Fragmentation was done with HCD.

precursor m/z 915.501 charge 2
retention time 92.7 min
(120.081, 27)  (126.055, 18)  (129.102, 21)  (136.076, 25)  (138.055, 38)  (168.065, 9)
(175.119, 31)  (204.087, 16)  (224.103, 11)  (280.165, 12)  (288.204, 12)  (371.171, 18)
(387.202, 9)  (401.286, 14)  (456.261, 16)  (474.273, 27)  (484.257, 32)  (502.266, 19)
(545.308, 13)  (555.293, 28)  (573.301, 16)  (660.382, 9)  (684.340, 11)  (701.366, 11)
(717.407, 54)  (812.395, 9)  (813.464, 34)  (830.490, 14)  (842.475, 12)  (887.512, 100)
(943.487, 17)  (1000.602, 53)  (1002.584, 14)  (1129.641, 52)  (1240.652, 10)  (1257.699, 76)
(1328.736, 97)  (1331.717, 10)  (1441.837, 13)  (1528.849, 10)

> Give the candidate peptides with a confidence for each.
FGPSLAQELGLGC(cam)VLIR
Probability correct: 0.99

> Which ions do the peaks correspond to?
120.08 -> imm. F | 175.12 -> y1 | 288.20 -> y2 | 371.17 -> b4-H2O | 401.29 -> y3 | 474.27 -> a5 | 484.26 -> b5-H2O | 502.27 -> b5 | 545.31 -> a6 | 555.29 -> b6-H2O | 573.30 -> b6 | 660.38 -> y5 | 684.34 -> b7-NH3 | 701.37 -> b7 | 717.41 -> y6 | 812.40 -> b8-H2O | 813.46 -> y15^2 | 830.49 -> y7 | 887.51 -> y8 | 943.49 -> b9 | 1000.60 -> y9 | 1129.64 -> y10 | 1257.70 -> y11 | 1328.74 -> y12 | 1441.84 -> y13 | 1528.85 -> y14

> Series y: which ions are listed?
y1, y2, y3, y5, y6, y7, y8, y9, y10, y11, y12, y13, y14 and y15.